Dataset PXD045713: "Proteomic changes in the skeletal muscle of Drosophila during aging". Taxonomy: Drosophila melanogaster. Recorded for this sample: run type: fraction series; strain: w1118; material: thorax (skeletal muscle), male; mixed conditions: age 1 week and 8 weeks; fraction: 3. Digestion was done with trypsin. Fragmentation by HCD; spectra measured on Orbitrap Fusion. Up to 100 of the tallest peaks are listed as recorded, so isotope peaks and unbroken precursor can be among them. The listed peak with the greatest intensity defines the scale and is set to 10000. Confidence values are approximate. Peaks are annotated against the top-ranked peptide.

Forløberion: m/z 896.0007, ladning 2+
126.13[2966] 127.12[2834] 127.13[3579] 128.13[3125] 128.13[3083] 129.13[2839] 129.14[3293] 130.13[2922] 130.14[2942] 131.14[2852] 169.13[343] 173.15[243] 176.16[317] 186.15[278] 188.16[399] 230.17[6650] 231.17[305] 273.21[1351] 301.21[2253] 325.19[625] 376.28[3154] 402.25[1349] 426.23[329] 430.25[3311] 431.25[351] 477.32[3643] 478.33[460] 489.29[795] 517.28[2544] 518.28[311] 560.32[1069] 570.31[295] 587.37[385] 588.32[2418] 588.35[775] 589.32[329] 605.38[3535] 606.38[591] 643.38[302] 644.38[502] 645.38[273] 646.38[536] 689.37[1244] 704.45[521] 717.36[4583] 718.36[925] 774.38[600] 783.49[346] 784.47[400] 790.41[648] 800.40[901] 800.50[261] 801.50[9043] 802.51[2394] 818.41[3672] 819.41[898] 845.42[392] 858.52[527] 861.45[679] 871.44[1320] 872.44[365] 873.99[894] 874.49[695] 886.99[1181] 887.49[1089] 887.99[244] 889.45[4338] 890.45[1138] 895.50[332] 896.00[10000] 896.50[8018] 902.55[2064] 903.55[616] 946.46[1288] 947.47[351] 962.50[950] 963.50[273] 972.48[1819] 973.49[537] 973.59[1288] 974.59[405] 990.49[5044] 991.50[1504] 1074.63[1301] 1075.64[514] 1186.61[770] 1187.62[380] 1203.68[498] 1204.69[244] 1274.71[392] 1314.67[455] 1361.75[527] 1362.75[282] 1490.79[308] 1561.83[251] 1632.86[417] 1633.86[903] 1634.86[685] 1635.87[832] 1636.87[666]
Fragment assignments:
* 376.28 = y1
* 477.32 = y2
* 605.38 = y3
* 704.45 = y4
* 801.50 = y5
* 902.55 = y6
* 973.59 = y7
* 1074.63 = y8
* 1203.68 = y9
* 1274.71 = y10
* 1361.75 = y11
* 1490.79 = y12
* 301.21 = b1
* 430.25 = b2
* 517.28 = b3
* 588.32 = b4
* 717.36 = b5
* 818.41 = b6
* 889.45 = b7
* 990.49 = b8
* 1186.61 = b10
* 1314.67 = b11
* 587.37 = y3-H2O
* 588.35 = y3-NH3
* 783.49 = y5-H2O
* 784.47 = y5-NH3
* 570.31 = b4-H2O
* 800.40 = b6-H2O
* 871.44 = b7-H2O
* 972.48 = b8-H2O
* 273.21 = a1
* 402.25 = a2
* 489.29 = a3
* 560.32 = a4
* 689.37 = a5
* 790.41 = a6
* 861.45 = a7
* 962.50 = a8
* 886.99 = prec-H2O(2+)
* 896.00 = prec(2+)
* 325.19 = internal-PVQ
* 426.23 = internal-TPVQ
* 230.17 = intact tag
* 126.13 = tag reporter
* 127.12 = tag reporter
* 127.13 = tag reporter
* 128.13 = tag reporter
* 128.13 = tag reporter
* 129.13 = tag reporter
* 129.14 = tag reporter
* 130.13 = tag reporter
* 130.14 = tag reporter
* 131.14 = tag reporter
* 231.17 = intact tag 13C
* 431.25 = b2 13C
* 478.33 = y2 13C
* 518.28 = b3 13C
* 589.32 = b4 13C
* 606.38 = y3 13C
* 718.36 = b5 13C
* 802.51 = y5 13C
* 819.41 = b6 13C
* 872.44 = b7-H2O 13C
* 887.49 = prec-H2O(2+) 13C
* 887.99 = prec-H2O(2+) 13C2
* 890.45 = b7 13C
* 896.50 = prec(2+) 13C
* 903.55 = y6 13C
* 963.50 = a8 13C
* 973.49 = b8-H2O 13C
* 974.59 = y7 13C
* 991.50 = b8 13C
* 1075.64 = y8 13C
* 1187.62 = b10 13C
* 1204.69 = y9 13C
* 1362.75 = y11 13C
Best candidate: (tmt)-AESAETATPVQTK(tmt)
Confidence: 99%
Elemental formula: C71[13C]8H133N17[15N]2O27
Calculated mass: 1789.9827 Da
Mass error: +2.3 ppm
Explained intensity: 92%
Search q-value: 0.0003
Residues whose order the peaks leave open: none